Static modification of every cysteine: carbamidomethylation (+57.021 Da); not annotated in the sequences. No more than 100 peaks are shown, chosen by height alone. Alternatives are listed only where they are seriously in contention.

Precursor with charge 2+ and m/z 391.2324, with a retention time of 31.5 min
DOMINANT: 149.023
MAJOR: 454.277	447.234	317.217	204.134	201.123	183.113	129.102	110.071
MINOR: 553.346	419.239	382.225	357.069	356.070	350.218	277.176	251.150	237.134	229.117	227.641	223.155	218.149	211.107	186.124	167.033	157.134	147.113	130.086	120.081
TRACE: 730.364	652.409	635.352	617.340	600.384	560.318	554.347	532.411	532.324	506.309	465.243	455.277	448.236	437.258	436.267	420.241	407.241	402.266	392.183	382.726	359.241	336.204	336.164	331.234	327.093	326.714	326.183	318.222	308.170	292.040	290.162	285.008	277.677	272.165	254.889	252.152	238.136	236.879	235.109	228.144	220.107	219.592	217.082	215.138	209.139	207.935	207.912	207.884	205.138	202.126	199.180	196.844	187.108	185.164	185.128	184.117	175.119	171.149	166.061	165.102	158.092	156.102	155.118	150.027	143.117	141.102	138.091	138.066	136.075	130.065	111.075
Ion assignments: 147.113 = y1+ +K; 204.134 = y2+ +G; 317.217 = y3+ +I; 454.277 = y4+ +H; 227.641 = y4++; 553.346 = y5+ +V; 277.176 = y5++; 652.409 = y6+ +V; 326.714 = y6++; 229.117 = b2+ +EV; 465.243 = b4+ +VH; 635.352 = b6+ +IG; 129.102 = y1-H2O+; 130.086 = y1-NH3+; 186.124 = y2-H2O+; 187.108 = y2-NH3+; 436.267 = y4-H2O+; 211.107 = b2-H2O+; 447.234 = b4-H2O+; 560.318 = b5-H2O+; 617.340 = b6-H2O+; 201.123 = a2+; 382.225 = prec-H2O++; 308.170 = internal-HIG; 336.204 = internal-VVH; 350.218 = internal-VHI; 407.241 = internal-VHIG; 110.071 = immonium H; 111.075 = immonium H iso1; 202.126 = a2+ iso1; 205.138 = y2+ iso1; 228.144 = y4++ iso1; 277.677 = y5++ iso1; 318.222 = y3+ iso1; 382.726 = prec-H2O++ iso1; 448.236 = b4-H2O+ iso1; 455.277 = y4+ iso1; 554.347 = y5+ iso1
Interpretation: EVVHIGK
Probability correct: 0.99
Molecular formula: C35H60N10O10
Calculated monoisotopic mass: 780.4494 Da
Intensity explained: 49%
Cleavages seen: 6 of 6
Peptide ends: one end was not made by the enzyme

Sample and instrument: Protease: trypsin. Which instrument and fragmentation? Q Exactive and HCD.